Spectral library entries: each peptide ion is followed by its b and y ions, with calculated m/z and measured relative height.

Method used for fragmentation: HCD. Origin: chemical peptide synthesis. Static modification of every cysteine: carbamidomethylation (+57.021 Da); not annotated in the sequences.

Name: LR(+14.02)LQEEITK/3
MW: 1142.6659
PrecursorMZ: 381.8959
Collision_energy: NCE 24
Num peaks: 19
147.113 52 y1
181.126 4 y3^2
199.150 3 b3^2
248.160 100 y2
263.179 23 b4^2
284.208 75 b2
327.700 15 b5^2
361.245 78 y3
392.222 4 b6^2
397.292 47 b3
430.740 7 y7^2
490.287 80 y4
499.287 4 b8^2
515.798 32 y8^2
525.351 70 b4
619.330 95 y5
654.393 40 b5
747.388 7 y6
783.436 22 b6

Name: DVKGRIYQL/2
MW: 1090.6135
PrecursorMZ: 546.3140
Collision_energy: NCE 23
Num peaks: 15
132.102 2 y1
215.103 8 b2
260.160 7 y2
343.198 1 b3
416.737 2 b7^2
439.266 78 y7^2
480.767 45 b8^2
488.801 100 y8^2
556.320 2 b5
669.404 6 b6
692.409 2 y5
749.430 37 y6
832.468 14 b7
877.525 22 y7
960.526 4 b8

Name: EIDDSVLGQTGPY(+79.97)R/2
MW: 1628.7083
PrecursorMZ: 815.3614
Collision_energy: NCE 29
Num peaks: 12
175.119 8 y1
243.134 7 b2
358.161 5 b3
515.201 6 y3
572.223 30 y4
659.288 12 b6
673.271 33 y5
858.351 100 y7
971.435 71 y8
1070.503 12 y9
1157.535 16 y10
1387.589 23 y12

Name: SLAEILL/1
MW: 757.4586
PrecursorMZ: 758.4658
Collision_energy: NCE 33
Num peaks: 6
201.123 31 b2
245.186 10 y2
272.160 45 b3
401.203 100 b4
514.287 28 b5
627.371 4 b6